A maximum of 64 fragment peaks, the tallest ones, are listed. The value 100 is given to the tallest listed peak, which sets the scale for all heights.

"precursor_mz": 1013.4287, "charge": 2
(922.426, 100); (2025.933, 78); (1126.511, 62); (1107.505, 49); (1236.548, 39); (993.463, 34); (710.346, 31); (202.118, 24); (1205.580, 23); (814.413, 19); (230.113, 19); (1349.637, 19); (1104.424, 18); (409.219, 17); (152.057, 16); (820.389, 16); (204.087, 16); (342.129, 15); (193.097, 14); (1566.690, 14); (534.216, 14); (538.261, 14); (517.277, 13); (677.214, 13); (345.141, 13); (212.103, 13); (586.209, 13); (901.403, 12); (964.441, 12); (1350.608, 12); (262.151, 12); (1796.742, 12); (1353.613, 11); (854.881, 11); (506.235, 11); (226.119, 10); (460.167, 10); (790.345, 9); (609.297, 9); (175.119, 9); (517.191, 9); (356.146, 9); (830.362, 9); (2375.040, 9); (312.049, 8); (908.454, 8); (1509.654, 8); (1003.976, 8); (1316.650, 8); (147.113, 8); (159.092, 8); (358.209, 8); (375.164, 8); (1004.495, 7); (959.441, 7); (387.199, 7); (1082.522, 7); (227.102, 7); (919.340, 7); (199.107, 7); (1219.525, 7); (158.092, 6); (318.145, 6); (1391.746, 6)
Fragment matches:
158.09 y1-17
175.12 y1
202.12 a2
212.10 b2-18
230.11 b2
262.15 y2
345.14 b3
409.22 y3
460.17 b4
517.19 b5
538.26 y4
609.30 y5
677.21 b6
710.35 y6
919.34 b8
922.43 y8
993.46 y9
1104.42 b10
1107.51 y10
1219.53 y11-17
1236.55 y11
1349.64 y12
1509.65 y13
1566.69 y14
1796.74 y16
Proposed peptide: (+57.02)-TADDGC(+57.02)LENAPDTAEFSR [moderate]
Neutral mass: 2024.843 Da

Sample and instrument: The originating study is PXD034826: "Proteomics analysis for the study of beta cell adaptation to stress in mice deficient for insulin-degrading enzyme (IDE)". The sample was taken from Mus musculus. Experimental condition: strain: NOD; material: pancreatic islets. The proteins underwent trypsin digestion. Which instrument? timsTOF. These are deconvoluted peaks, so an ion of higher charge, the precursor included, can appear at its 1+ m/z.